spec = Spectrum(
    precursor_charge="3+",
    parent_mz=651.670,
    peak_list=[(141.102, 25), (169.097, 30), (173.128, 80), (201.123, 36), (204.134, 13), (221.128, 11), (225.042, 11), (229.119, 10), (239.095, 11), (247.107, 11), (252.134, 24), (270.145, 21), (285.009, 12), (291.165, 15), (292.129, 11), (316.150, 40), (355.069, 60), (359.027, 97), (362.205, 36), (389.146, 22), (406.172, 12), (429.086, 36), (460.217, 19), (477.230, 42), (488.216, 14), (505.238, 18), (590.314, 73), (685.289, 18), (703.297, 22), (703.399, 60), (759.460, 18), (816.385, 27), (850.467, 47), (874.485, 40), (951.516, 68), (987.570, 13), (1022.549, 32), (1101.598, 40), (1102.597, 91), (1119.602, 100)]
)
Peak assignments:
204.134 y2 +GK
291.165 y3 +S
362.205 y4 +A
477.230 y5 +D
590.314 y6 +L
703.399 y7 +I
850.467 y8 +F
951.516 y9 +T
1022.549 y10 +A
1119.602 y11 +P
292.129 b2 +QY
406.172 b3 +N
505.238 b4 +V
1101.598 y11-H2O
389.146 b3-NH3
488.216 b4-NH3
703.297 b6-H2O
816.385 b7-H2O
141.102 PA-CO internal
169.097 PA internal
173.128 SI-CO internal
201.123 SI internal
229.119 VE internal
252.134 PAT-H2O internal
270.145 PAT internal
316.150 VES internal
Best candidate: QYNVESIPATFILDASGK
Conf.: 0.99
Formula: C88H137N21O29
Calculated monoisotopic mass: 1951.9891 Da
Share of listed intensity explained: 67%
Bond coverage: 13 of 17
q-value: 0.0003
Measured neutral mass: 1951.988 Da

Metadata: organism=Flavobacterium johnsoniae. The sample: strain: CJ1827 (streptomycin-resistant derivative of ATCC 17061); material: cell lysate; medium: Casitone Yeast Extract (CYE); extract: anti-GFP co-immunoprecipitation after DSSO cross-linking. Digestion enzyme: trypsin. The spectra were recorded on Q Exactive Plus. Fragment m/z values are singly charged equivalents where a charge could be assigned, and as recorded otherwise.